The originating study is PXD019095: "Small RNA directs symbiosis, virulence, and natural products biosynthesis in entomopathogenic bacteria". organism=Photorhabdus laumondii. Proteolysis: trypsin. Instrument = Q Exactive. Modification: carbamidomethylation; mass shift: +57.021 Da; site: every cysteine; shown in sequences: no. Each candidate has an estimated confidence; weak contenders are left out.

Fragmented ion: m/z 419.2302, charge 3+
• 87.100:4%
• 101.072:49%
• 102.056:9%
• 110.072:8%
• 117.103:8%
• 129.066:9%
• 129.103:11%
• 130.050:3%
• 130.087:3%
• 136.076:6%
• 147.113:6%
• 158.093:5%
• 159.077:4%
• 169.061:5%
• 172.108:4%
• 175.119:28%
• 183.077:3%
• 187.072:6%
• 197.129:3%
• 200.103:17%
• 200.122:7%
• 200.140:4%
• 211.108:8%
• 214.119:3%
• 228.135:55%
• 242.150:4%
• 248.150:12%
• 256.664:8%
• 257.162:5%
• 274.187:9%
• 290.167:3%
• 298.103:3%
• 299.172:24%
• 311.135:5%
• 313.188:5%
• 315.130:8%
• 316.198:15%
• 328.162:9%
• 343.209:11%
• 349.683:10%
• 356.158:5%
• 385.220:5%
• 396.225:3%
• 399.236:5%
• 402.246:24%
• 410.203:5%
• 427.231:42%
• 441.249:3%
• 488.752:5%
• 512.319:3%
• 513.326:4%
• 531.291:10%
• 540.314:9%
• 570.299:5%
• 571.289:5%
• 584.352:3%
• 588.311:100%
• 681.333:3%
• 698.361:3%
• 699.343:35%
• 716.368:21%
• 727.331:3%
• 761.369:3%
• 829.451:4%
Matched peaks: 101.072 imm Q, 102.056 imm E, 158.093 y1-NH3, 159.077 GE-CO internal, 169.061 GE-H2O internal, 172.108 QA-CO internal, 175.119 y1, 187.072 GE internal, 200.103 QA internal, 200.140 a2, 211.108 b2-NH3, 228.135 b2, 242.150 QI internal, 257.162 y2-NH3, 274.187 y2, 299.172 b3, 313.188 AQI internal, 315.130 QGE internal, 328.162 QAQ internal, 349.683 y6-H2O++, 385.220 y3-NH3, 399.236 a4, 402.246 y3, 410.203 b4-NH3, 427.231 b4, 441.249 QAQI internal, 512.319 a5, 531.291 y4, 540.314 b5, 570.299 y5-H2O, 571.289 y5-NH3, 588.311 y5, 698.361 y6-H2O, 699.343 y6-NH3, 716.368 y6, 829.451 y7
Ranking:
  VQAQIQGEQVR, probability 99%
Formula: C52H90N18O18; Calculated mass: 1254.6680 Da; Precursor error: +0.6 ppm; Source protein: Nucleotide-binding protein plu3881 (plu3881, Q7N0K1); Location: 121-131; Species: Photorhabdus laumondii; Precursor neutral mass: 1254.669 Da; Order not fixed by the main ion series: V1-Q2